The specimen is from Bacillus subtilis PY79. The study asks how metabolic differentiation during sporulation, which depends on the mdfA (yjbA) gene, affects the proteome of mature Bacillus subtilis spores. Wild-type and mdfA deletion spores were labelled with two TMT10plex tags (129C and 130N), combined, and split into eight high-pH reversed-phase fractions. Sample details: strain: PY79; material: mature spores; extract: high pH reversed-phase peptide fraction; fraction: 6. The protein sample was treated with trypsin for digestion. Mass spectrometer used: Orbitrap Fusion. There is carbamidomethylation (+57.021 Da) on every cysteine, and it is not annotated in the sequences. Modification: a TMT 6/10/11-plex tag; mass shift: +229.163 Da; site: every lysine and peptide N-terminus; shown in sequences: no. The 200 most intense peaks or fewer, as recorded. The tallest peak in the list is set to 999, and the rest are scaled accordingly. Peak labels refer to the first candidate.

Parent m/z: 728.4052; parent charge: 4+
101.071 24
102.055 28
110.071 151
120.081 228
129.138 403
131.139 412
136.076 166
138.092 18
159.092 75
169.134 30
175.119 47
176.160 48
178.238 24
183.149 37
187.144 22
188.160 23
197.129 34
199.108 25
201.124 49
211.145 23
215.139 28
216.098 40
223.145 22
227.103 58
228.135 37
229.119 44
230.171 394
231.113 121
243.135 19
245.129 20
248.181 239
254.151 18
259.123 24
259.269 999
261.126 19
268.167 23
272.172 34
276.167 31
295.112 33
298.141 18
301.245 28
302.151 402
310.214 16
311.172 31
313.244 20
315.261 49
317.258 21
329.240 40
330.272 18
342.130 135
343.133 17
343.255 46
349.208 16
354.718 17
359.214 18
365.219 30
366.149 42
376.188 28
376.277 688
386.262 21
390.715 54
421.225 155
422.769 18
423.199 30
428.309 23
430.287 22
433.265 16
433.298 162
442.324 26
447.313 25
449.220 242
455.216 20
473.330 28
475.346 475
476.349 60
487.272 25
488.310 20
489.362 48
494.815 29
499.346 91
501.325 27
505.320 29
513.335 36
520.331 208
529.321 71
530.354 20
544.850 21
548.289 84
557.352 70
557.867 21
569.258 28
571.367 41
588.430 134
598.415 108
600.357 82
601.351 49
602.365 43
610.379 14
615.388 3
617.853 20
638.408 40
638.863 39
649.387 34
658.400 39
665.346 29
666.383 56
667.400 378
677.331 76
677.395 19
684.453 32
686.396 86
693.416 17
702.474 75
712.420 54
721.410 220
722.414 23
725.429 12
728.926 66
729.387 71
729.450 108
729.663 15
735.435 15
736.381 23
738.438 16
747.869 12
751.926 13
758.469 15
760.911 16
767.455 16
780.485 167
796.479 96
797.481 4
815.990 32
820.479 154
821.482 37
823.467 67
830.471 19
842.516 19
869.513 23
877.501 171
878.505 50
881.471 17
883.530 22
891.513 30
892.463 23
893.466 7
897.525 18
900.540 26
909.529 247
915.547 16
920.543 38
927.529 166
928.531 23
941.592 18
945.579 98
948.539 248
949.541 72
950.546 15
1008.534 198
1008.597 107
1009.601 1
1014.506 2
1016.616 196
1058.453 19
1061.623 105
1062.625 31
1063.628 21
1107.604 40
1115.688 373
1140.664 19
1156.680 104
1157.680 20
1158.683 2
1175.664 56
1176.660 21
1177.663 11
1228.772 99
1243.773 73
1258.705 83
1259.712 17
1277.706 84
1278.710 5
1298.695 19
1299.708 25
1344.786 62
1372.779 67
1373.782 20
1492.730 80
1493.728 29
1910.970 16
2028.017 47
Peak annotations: 376.277 y1, 475.346 y2, 588.430 y3, 702.474 y4, 1156.680 y8, 343.255 b1, 430.287 b2, 721.410 b4, 820.479 b5, 877.501 b6, 948.539 b7, 1061.623 b8, 1175.664 b9, 1258.705 b10-18, 1372.779 b11-17, 315.261 a1, 530.354 a3, 693.416 a4, 920.543 a7, 228.135 int. VGA, 298.141 int. APE, 342.130 int. PED, 366.149 int. M[+15.9949]FA, 455.216 int. PEDL, 569.258 int. PEDLN, 101.071 Q immonium, 102.055 E immonium, 120.081 F immonium, 136.076 Y immonium, 230.171 tag ion, 129.138 tag reporter, 131.139 tag reporter, 343.133 int. PED isotope, 476.349 y2 isotope, 722.414 b4 isotope, 821.482 b5 isotope, 878.505 b6 isotope, 949.541 b7 isotope, 950.546 b7 2nd isotope, 1062.625 b8 isotope, 1063.628 b8 2nd isotope, 1157.680 y8 isotope, 1158.683 y8 2nd isotope, 1176.660 b9 isotope, 1177.663 b9 2nd isotope, 1259.712 b10-18 isotope, 1373.782 b11-17 isotope
Sequence: LSQYVGALNTIM[+15.9949]FAPEDLNLVK
Estimated confidence: 99%
Modifications: oxidation on M12
Monoisotopic mass: 2909.5978 Da
Intensity explained: 36%
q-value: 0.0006
Residues the ladder does not order: Q3-Y4, T10-A14, P15-L18